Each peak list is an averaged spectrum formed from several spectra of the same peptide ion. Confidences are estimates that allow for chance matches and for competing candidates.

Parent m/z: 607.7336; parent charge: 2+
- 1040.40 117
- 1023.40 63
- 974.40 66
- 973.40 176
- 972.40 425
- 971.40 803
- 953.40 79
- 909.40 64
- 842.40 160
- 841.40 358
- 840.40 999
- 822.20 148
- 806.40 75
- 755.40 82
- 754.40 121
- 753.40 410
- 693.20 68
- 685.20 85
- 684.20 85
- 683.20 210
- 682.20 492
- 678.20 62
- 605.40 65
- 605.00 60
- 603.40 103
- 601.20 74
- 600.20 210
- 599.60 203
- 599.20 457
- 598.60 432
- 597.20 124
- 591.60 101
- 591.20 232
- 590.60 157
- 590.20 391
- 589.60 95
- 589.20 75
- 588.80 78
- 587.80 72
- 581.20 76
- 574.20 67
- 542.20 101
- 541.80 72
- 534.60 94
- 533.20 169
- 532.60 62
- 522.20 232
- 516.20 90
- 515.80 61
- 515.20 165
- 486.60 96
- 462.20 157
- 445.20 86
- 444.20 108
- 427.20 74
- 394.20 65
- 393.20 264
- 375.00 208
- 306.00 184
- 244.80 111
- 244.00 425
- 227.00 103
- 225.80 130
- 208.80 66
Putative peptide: DQMSAC[Carbamidomethyl]ESMR (99%)
Modified residues: carbamidomethylation on C6
Calculated mass: 1213.4526 Da
Share of listed intensity explained: 60%
Bond coverage: 8 of 9
Order not shown by the fragments: D1-Q2
Fragment annotation:
- y2+ +MR, 306.00
- y3+ +S, 393.20
- y4+ +E, 522.20
- y5+ +C[Carbamidomethyl], 682.20
- y6+ +A, 753.40
- y7+ +S, 840.40
- y8+ +M, 971.40
- b2+ +DQ, 244.00
- b3+ +M, 375.00
- b4+ +S, 462.20
- b5+ +A, 533.20
- b6+ +C[Carbamidomethyl], 693.20
- b7+ +E, 822.20
- b8+ +S, 909.40
- b9+ +M, 1040.40
- y8-H2O+, 953.40
- b4-H2O+, 444.20
- b5-H2O+, 515.20
- b9-NH3+, 1023.40
- p-H2O++, 599.20
- y3+ 13C, 394.20
- y5+ 13C, 683.20
- y6+ 13C, 754.40
- y7+ 13C, 841.40
- y8+ 13C, 972.40

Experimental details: Sample origin: Danio rerio. Fragmentation: CID. Fragment masses are of low resolution, good to about 0.5 m/z.